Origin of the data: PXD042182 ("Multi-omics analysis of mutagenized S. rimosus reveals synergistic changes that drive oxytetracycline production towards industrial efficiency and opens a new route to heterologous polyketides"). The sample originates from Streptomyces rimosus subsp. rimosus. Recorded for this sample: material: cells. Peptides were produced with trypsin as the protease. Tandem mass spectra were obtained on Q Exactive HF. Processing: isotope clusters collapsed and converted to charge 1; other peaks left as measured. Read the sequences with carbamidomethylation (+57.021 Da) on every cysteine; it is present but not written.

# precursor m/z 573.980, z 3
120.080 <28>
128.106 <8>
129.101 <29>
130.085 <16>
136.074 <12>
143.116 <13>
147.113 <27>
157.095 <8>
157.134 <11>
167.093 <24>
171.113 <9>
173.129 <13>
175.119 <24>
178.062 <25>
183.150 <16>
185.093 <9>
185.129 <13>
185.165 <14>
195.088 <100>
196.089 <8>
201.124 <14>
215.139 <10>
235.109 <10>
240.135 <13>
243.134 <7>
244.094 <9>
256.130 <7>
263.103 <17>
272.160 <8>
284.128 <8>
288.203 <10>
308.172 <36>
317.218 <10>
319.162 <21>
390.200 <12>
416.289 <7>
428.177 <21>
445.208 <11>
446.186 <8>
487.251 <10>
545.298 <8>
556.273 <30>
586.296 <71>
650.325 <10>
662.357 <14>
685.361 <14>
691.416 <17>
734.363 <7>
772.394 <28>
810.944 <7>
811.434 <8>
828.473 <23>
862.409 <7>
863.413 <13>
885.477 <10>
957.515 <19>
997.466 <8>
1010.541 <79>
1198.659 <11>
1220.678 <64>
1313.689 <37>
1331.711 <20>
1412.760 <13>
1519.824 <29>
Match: GHIVDGAIEHFQVGLK - 99%
Modified residues: none; Monoisotopic mass: 1718.9104 Da; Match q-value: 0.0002; Source protein: Dodecin family protein (SRIMR7_05210, A0ABY3YV47); Location: 47-62; Residues the ladder does not order: G1-H2, G6-A7, F11-Q12, G14-L15
Marked peaks:
147.113 → y1
317.218 → y3
416.289 → y4
691.416 → y6
828.473 → y7
957.515 → y8
1198.659 → y11
1313.689 → y12
1412.760 → y13
195.088 → b2
308.172 → b3
650.325 → b7
129.101 → y1-H2O
130.085 → y1-NH3
167.093 → a2
244.094 → int(DGA)
120.080 → Imm-F